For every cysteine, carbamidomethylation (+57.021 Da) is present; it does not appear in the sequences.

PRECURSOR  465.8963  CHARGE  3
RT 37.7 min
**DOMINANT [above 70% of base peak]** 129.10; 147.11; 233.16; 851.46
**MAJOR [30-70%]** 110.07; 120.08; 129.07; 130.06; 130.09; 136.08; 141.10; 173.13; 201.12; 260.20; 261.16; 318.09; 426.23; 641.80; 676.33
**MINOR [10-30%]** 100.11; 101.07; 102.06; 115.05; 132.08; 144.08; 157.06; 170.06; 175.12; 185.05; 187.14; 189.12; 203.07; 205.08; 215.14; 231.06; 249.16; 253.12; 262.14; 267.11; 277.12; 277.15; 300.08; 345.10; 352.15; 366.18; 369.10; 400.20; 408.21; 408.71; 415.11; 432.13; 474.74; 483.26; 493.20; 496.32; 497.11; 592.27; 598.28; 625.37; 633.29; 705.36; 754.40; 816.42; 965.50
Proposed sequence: ISN[+0.9840]DNPEEHVLK
Confidence: probable
Other possibilities: ISNDN[+0.9840]PEEHVLK (unlikely)
These differ only in where the modification sits.
Mods: deamidation on N3 | Calculated mass: 1394.6678 Da | Precursor error: -0.5 ppm | Backbone bonds with an ion: 9 of 11 | Precursor neutral mass: 1394.667 Da
Interpreted peaks under the best match:
- imm. E, 102.06
- imm. H, 110.07
- y1-H2O, 129.10
- y1-NH3, 130.09
- y1, 147.11
- a2, 173.13
- b2, 201.12
- y2, 260.20
- SN[+0.9840]D-H2O internal, 300.08
- SN[+0.9840]D internal, 318.09
- N[+0.9840]DN internal, 345.10
- EHV internal, 366.18
- y7++, 426.23
- SN[+0.9840]DN internal, 432.13
- y8-NH3++, 474.74
- y8++, 483.26
- PEEH internal, 493.20
- y4, 496.32
- PEEHV internal, 592.27
- y10++, 598.28
- y5, 625.37
- y11-NH3++, 633.29
- y11++, 641.80
- PEEHVL internal, 705.36
- y6, 754.40
- y7, 851.46
- y8, 965.50

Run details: Biological source: Homo sapiens. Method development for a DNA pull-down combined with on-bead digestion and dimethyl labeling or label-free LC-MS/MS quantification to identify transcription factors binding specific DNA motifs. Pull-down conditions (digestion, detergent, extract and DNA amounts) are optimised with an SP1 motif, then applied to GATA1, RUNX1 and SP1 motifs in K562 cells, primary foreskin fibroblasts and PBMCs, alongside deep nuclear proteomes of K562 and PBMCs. The peptides result from digestion with trypsin. MS/MS fragmentation: HCD.